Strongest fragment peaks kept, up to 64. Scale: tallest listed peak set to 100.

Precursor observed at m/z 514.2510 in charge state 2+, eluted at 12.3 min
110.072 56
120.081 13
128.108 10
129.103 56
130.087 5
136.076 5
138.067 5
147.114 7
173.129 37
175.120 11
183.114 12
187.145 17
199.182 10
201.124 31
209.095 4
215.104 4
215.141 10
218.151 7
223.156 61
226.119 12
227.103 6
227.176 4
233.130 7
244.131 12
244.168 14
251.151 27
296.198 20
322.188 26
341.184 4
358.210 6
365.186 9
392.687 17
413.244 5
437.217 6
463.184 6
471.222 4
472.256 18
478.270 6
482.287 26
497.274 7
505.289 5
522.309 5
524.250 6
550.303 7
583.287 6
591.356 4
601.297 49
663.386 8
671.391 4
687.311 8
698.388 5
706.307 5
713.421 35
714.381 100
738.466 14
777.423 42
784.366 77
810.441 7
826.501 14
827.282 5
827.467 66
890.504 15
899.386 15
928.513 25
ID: KDPYSDFR (99%)
Modifications: none; Molecular formula: C46H66N12O15; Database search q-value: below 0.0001; Taxon: Acididesulfobacillus acetoxydans
Labelled peaks: 784.37 [y6], 322.19 [y2], 392.69 [y6++], 899.39 [y7], 120.08 [imm. F], 226.12 [b2-H2O], 244.13 [b2], 175.12 [y1], 687.31 [y5], 524.25 [y4], 437.22 [y3], 227.10 [b2-NH3], 136.08 [imm. Y], 706.31 [b6], 341.18 [b3]
Probably co-isolated: VTILENNPK [z=2] - 147.11 [y1], 201.12 [b2], 244.17 [y2], 358.21 [y3], 472.26 [y4], 601.30 [y5], 714.38 [y6], 827.47 [y7], 928.51 [y8]

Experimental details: The biological source of the sample is Acididesulfobacillus acetoxydans. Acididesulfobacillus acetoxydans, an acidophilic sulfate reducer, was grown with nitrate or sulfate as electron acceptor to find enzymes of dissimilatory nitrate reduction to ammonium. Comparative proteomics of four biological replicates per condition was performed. Experimental condition: strain: DSM 29876; material: cells; medium: anoxic basal medium with glycerol and yeast extract; time: mid-exponential phase; treatment: nitrate as electron acceptor (20 mM nitrate). Proteolysis was carried out with trypsin. The spectra come from Orbitrap Exploris 480, and fragmentation was by HCD.